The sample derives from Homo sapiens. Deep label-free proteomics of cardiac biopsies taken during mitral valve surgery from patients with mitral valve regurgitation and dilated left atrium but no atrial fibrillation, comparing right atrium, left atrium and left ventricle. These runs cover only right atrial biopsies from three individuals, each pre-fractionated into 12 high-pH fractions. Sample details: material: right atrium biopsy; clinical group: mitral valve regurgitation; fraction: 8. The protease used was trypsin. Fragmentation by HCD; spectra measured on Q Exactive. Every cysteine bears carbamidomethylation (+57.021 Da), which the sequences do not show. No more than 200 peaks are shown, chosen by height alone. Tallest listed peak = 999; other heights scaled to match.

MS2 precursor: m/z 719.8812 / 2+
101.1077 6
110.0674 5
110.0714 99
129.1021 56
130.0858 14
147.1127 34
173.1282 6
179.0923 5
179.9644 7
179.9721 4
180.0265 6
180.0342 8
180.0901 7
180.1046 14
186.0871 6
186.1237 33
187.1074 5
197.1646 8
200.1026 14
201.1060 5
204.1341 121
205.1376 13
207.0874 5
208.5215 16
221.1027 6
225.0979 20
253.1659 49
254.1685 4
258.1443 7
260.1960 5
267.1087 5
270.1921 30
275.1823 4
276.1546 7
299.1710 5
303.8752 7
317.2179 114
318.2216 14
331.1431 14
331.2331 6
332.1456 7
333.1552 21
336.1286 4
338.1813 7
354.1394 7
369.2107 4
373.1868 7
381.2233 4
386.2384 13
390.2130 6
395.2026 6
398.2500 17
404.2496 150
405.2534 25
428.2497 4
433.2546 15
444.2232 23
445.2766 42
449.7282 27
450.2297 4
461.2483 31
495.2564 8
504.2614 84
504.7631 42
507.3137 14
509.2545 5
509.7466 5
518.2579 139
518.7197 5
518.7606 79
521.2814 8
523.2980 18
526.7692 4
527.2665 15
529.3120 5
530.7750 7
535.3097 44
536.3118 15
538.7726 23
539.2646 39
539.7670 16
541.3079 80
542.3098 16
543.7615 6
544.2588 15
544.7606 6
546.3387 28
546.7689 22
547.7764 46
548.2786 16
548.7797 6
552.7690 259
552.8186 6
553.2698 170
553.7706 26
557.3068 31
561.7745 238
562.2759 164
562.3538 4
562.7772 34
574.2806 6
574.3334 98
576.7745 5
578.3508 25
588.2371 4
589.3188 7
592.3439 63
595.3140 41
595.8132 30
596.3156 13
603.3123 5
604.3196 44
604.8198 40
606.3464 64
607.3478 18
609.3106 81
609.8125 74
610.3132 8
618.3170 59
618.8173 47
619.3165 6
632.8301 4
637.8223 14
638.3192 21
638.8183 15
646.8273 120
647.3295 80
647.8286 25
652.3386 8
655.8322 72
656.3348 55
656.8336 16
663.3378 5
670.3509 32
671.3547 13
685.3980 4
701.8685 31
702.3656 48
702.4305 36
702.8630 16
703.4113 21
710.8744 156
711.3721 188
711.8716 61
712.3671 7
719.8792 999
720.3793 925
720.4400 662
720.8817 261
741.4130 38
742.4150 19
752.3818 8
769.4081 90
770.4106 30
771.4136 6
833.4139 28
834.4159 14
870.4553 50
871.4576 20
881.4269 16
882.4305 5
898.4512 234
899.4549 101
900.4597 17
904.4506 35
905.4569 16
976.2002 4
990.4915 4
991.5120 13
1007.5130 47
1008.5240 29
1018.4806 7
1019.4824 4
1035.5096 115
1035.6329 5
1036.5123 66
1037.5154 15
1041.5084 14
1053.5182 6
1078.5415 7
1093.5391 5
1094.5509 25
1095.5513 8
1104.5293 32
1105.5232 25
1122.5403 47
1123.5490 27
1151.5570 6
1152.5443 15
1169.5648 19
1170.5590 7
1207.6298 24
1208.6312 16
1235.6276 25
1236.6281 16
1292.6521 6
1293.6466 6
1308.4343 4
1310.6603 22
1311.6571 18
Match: LRQHAYEHSLGK
Probability correct: 99%
Alternative assignments: none close
Mods: none
Error: +0.1 ppm
Bond coverage: 11 of 11
Protein match: Perilipin-3 (PLIN3, O60664)
Position in protein: 246-257
Species: Homo sapiens
Annotation: 719.8792 -> precursor++, 720.3793 -> precursor++ M+1, 720.8817 -> precursor++ M+2, 552.7690 -> b9-H2O++, 561.7745 -> b9++, 898.4512 -> b7, 711.3721 -> precursor-NH3++, 553.2698 -> b9-H2O++ M+1, 562.2759 -> b9++ M+1, 710.8744 -> precursor-H2O++, 404.2496 -> y4, 518.2579 -> b8++, 204.1341 -> y2, 646.8273 -> b11++, 1035.5096 -> b8, 317.2179 -> y3, 899.4549 -> b7 M+1, 110.0714 -> H immonium, 769.4081 -> b6, 609.3106 -> b10-H2O++, 647.3295 -> b11++ M+1, 541.3079 -> y5, 518.7606 -> b8++ M+1, 609.8125 -> b10-H2O++ M+1, 1036.5123 -> b8 M+1, 606.3464 -> b5, 711.8716 -> precursor-NH3++ M+1, 618.3170 -> b10++, 129.1021 -> y1-H2O, 870.4553 -> a7, 253.1659 -> b2-NH3, 618.8173 -> b10++ M+1, 1007.5130 -> a8, 1122.5403 -> b9, 535.3097 -> b4, 741.4130 -> a6, 904.4506 -> y8, 562.7772 -> b9++ M+2, 147.1127 -> y1, 186.1237 -> y2-H2O, 670.3509 -> y6, 1104.5293 -> b9-H2O, 270.1921 -> b2, 770.4106 -> b6 M+1, 1008.5240 -> a8 M+1, 833.4139 -> y7, 449.7282 -> b7++, 1123.5490 -> b9 M+1, 553.7706 -> b9-H2O++ M+2, 647.8286 -> b11++ M+2, 1235.6276 -> b10, 1105.5232 -> b9-H2O M+1, 405.2534 -> y4 M+1, 578.3508 -> a5, 1094.5509 -> a9, 1207.6298 -> a10, 638.3192 -> b11-NH3++, 225.0979 -> internal HS, 871.4576 -> a7 M+1, 742.4150 -> a6 M+1, 1169.5648 -> y10, 523.2980 -> y5-H2O, 607.3478 -> b5 M+1, 900.4597 -> b7 M+2, 398.2500 -> b3, 881.4269 -> b7-NH3, 1208.6312 -> a10 M+1, 905.4569 -> y8 M+1, 1236.6281 -> b10 M+1, 542.3098 -> y5 M+1, 1037.5154 -> b8 M+2, 638.8183 -> b11-NH3++ M+1, 1152.5443 -> y10-NH3, 536.3118 -> b4 M+1, 507.3137 -> a4, 130.0858 -> y1-NH3, 834.4159 -> y7 M+1, 637.8223 -> b11-H2O++, 1041.5084 -> y9, 318.2216 -> y3 M+1, 386.2384 -> y4-H2O, 671.3547 -> y6 M+1, 205.1376 -> y2 M+1, 652.3386 -> y6-H2O, 752.3818 -> b6-NH3, 1095.5513 -> a9 M+1, 610.3132 -> b10-H2O++ M+2, 589.3188 -> b5-NH3, 258.1443 -> internal SLG, 338.1813 -> internal HSL, 712.3671 -> precursor-NH3++ M+2, 1170.5590 -> y10 M+1, 354.1394 -> internal EHS, 1018.4806 -> b8-NH3, 619.3165 -> b10++ M+2, 1292.6521 -> b11, 1293.6466 -> b11 M+1, 101.1077 -> K immonium, 771.4136 -> b6 M+2, 395.2026 -> internal HSLG, 1151.5570 -> y10-H2O, 267.1087 -> internal EH, 207.0874 -> internal HS-H2O, 576.7745 -> y10-NH3++, 509.2545 -> b8-H2O++, 187.1074 -> y2-NH3, 882.4305 -> b7-NH3 M+1, 509.7466 -> b8-NH3++, 663.3378 -> y11++, 336.1286 -> internal EHS-H2O, 1019.4824 -> b8-NH3 M+1, 381.2233 -> b3-NH3, 254.1685 -> b2-NH3 M+1, 450.2297 -> b7++ M+1